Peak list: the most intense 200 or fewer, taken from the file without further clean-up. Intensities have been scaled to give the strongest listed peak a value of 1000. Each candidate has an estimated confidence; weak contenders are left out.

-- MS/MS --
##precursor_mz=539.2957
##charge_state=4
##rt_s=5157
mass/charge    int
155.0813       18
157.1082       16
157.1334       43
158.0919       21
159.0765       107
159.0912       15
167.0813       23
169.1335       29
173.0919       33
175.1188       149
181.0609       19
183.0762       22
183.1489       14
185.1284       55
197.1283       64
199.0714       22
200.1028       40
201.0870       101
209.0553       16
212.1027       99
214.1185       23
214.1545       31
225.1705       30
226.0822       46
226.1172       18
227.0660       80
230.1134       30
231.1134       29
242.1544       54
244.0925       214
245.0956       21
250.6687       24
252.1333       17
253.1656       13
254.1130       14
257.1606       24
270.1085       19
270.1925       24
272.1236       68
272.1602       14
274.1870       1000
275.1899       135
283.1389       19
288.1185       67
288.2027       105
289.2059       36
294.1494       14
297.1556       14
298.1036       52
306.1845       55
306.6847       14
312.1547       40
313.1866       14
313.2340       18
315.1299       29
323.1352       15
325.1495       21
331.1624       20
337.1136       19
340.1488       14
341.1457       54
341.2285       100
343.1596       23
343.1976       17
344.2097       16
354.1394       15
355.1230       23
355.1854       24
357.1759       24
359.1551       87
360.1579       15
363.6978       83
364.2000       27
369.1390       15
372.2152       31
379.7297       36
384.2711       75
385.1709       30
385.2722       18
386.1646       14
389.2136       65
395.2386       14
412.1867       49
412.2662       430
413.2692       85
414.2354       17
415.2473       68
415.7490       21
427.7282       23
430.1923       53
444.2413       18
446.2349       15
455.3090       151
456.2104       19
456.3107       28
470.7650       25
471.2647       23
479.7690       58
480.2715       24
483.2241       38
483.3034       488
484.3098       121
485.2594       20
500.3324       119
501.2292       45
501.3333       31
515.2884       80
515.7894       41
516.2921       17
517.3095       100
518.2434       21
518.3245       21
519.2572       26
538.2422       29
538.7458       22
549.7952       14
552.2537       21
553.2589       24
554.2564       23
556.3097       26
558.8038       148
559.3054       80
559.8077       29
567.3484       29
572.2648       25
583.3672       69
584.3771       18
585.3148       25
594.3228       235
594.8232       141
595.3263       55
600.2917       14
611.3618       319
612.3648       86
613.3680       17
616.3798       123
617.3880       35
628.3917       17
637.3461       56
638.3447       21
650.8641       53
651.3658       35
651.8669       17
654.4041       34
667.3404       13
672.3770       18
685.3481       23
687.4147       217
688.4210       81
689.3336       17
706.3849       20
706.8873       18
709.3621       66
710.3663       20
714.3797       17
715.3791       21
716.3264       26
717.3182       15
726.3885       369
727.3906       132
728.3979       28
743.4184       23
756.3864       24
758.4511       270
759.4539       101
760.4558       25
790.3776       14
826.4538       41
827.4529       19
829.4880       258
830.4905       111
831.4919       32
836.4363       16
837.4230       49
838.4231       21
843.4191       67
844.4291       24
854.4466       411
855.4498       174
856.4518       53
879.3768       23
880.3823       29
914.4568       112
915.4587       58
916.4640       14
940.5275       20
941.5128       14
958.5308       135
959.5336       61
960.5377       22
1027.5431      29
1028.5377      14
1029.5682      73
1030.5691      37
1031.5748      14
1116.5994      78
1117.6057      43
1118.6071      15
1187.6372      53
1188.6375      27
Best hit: RLAAAQDQIASAEAAAVKDVR
Assignment confidence: high
Other possibilities: n/a
Chemical formula: C90H156N30O31 | Calculated mass: 2153.1553 Da | Share of listed intensity explained: 80% | Bond coverage: 19 of 20 | Measured neutral mass: 2153.154 Da | Order not fixed by the main ion series: R1-L2
What each peak is: 157.1082: y1-H2O+ | 157.1334: int. LA-CO | 158.0919: y1-NH3+ | 159.0765: int. AS | 173.0919: int. AE-CO | 175.1188: y1+ | 183.0762: int. AE-H2O | 185.1284: int. LA | 200.1028: int. AQ | 201.0870: int. AE | 212.1027: int. ASA-H2O | 214.1185: int. AAA | 230.1134: int. ASA | 242.1544: b5++ | 244.0925: int. QD | 245.0956: int. QD 13C | 253.1656: b2-NH3+ | 254.1130: int. AEA-H2O | 257.1606: y2-NH3+ | 270.1085: int. SAE-H2O | 270.1925: b2+ | 272.1236: int. AEA | 272.1602: int. IAS | 274.1870: y2+ | 275.1899: y2+ 13C | 288.1185: int. SAE | 306.1845: b6++ | 306.6847: b6++ 13C | 313.1866: int. QIA | 313.2340: a3+ | 315.1299: int. AQD | 341.2285: b3+ | 343.1596: int. AEAA | 343.1976: int. VKD | 344.2097: y6++ | 355.1854: b7-NH3++ | 357.1759: int. DQI | 359.1551: int. ASAE | 360.1579: int. ASAE 13C | 363.6978: b7++ | 364.2000: b7++ 13C | 379.7297: y7++ | 384.2711: a4+ | 385.2722: a4+ 13C | 386.1646: int. AAQD | 389.2136: y3+ | 395.2386: b4-NH3+ | 412.2662: b4+ | 413.2692: b4+ 13C | 414.2354: int. AVKD | 415.2473: y8++ | 415.7490: y8++ 13C | 427.7282: b8++ | 455.3090: a5+ | 456.3107: a5+ 13C | 470.7650: y9-H2O++ | 471.2647: y9-H2O++ 13C | 479.7690: y9++ | 480.2715: y9++ 13C | 483.3034: b5+ | 484.3098: b5+ 13C | 515.2884: y10++ | 515.7894: y10++ 13C | 516.2921: y10++ 13C2 | 517.3095: y4+ | 549.7952: y11-H2O++ | 558.8038: y11++ | 559.3054: y11++ 13C | 559.8077: y11++ 13C2 | 583.3672: a6+ | 585.3148: y12-H2O++ | 594.3228: y12++ | 594.8232: y12++ 13C | 595.3263: y12++ 13C2 | 611.3618: b6+ | 612.3648: b6+ 13C | 613.3680: b6+ 13C2 | 616.3798: y5+ | 617.3880: y5+ 13C | 650.8641: y13++ | 651.3658: y13++ 13C | 651.8669: y13++ 13C2 | 687.4147: y6+ | 688.4210: y6+ 13C | 706.3849: y14-NH3++ | 706.8873: y14-NH3++ 13C | 709.3621: b7-NH3+ | 710.3663: b7-NH3+ 13C | 726.3885: b7+ | 727.3906: b7+ 13C | 728.3979: b7+ 13C2 | 758.4511: y7+ | 759.4539: y7+ 13C | 760.4558: y7+ 13C2 | 826.4538: a8+ | 827.4529: a8+ 13C | 829.4880: y8+ | 830.4905: y8+ 13C | 831.4919: y8+ 13C2 | 836.4363: y16++ | 837.4230: b8-NH3+ | 838.4231: b8-NH3+ 13C | 854.4466: b8+ | 855.4498: b8+ 13C | 856.4518: b8+ 13C2 | 940.5275: y9-H2O+ | 941.5128: y9-NH3+ | 958.5308: y9+ | 959.5336: y9+ 13C | 960.5377: y9+ 13C2 | 1029.5682: y10+ | 1030.5691: y10+ 13C | 1031.5748: y10+ 13C2 | 1116.5994: y11+ | 1117.6057: y11+ 13C | 1118.6071: y11+ 13C2 | 1187.6372: y12+ | 1188.6375: y12+ 13C

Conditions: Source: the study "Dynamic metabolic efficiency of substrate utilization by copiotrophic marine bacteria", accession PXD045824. Organisms in this study: Alteromonas macleodii and Ruegeria pomeroyi DSS-3. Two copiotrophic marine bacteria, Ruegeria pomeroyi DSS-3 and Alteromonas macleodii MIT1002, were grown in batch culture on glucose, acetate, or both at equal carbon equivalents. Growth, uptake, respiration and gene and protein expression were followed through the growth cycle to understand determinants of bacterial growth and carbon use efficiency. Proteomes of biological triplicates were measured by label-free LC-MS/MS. Conditions of this sample: strain: DSS-3; material: cells; medium: glucose + acetate. The proteins underwent trypsin digestion. Data were collected on Orbitrap Fusion.